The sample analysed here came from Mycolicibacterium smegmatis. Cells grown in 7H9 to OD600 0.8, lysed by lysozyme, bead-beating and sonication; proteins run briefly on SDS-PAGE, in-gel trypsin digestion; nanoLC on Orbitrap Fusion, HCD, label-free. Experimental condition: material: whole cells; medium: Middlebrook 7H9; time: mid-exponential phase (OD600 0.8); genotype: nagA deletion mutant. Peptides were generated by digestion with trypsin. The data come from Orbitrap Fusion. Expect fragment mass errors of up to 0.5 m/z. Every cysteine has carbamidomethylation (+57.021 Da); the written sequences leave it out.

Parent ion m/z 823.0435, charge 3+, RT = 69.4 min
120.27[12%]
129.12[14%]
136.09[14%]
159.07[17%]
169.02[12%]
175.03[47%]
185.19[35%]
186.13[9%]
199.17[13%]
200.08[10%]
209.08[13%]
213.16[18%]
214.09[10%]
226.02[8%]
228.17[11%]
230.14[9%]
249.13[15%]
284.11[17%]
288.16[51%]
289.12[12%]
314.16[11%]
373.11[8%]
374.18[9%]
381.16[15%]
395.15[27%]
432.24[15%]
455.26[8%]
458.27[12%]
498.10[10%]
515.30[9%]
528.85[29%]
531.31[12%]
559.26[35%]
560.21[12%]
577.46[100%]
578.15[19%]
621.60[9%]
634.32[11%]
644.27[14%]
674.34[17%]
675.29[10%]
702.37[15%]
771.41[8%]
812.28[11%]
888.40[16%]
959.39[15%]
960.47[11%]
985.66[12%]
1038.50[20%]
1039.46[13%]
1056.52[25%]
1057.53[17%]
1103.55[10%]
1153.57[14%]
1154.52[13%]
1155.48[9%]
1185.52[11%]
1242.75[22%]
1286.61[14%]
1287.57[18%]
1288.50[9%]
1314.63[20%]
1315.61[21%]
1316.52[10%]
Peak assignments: 577.46 y11++ | 175.03 y1 | 559.26 y5 | 528.85 y10++ | 1056.52 y10 | 1038.50 b9 | 1314.63 b11 | 674.34 y6 | 1057.53 y10 M+1 | 159.07 immonium W | 284.11 b3-H2O | 888.40 y8 | 959.39 y9 | 644.27 b5 | 1153.57 y11 | 560.21 y5 M+1 | 458.27 y4 | 1185.52 b10 | 812.28 b7 | 960.47 y9 M+1 | 675.29 y6 M+1 | 455.26 b8++
Peptide: GDEWRPAPEFEPPADVDTPADR (confidence 99%)
Formula: C108H155N29O38
Theoretical neutral mass: 2466.1088 Da
Mass error: -0.0 ppm
Explained intensity: 45%
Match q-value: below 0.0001
Observed mass: 2466.109 Da